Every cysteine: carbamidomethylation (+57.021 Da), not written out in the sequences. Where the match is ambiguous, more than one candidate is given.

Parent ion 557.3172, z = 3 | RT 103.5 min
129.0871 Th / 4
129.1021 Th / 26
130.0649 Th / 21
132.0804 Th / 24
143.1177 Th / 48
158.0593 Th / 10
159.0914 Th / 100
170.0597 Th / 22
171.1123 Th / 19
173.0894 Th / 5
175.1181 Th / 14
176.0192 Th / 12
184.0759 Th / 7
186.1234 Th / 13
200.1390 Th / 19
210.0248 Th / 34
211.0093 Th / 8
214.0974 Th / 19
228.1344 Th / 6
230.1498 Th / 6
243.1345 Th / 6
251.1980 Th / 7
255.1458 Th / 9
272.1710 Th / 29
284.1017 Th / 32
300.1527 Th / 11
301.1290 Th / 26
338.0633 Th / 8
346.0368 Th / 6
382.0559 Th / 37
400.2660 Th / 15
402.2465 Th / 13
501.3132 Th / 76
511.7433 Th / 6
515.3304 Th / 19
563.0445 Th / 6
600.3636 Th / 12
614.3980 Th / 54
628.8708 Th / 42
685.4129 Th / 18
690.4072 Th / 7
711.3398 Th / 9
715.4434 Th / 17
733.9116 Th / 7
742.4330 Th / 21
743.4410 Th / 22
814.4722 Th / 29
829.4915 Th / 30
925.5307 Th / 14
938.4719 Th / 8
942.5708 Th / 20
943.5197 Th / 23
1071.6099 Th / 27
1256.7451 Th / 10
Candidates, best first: {"WNIGKELNTLTKPR": "almost certain, 99%"}
Explained intensity: 63%; Backbone bonds with an ion: 13 of 13; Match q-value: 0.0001; Observed mass: 1668.930 Da
Fragment ions: IG-CO internal at 143.1177; W immonium at 159.0914; IG internal at 171.1123; y1+ at 175.1181; GK internal at 186.1234; NI-CO internal at 200.1390; NI internal at 228.1344; TK internal at 230.1498; EL internal at 243.1345; y2-NH3+ at 255.1458; y2+ at 272.1710; b2-NH3+ at 284.1017; b2+ at 301.1290; y3+ at 400.2660; y4+ at 501.3132; y10++ at 600.3636; y5+ at 614.3980; y11++ at 628.8708; y12++ at 685.4129; b6-NH3+ at 711.3398; y6+ at 715.4434; y13-NH3++ at 733.9116; y13++ at 742.4330; y7+ at 829.4915; b8-NH3+ at 938.4719; y8+ at 942.5708; y9+ at 1071.6099; y11+ at 1256.7451

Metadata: The study covers Leishmania tarentolae and Trypanosoma cruzi cruzi. Digestion: trypsin. Spectra were acquired on Q Exactive.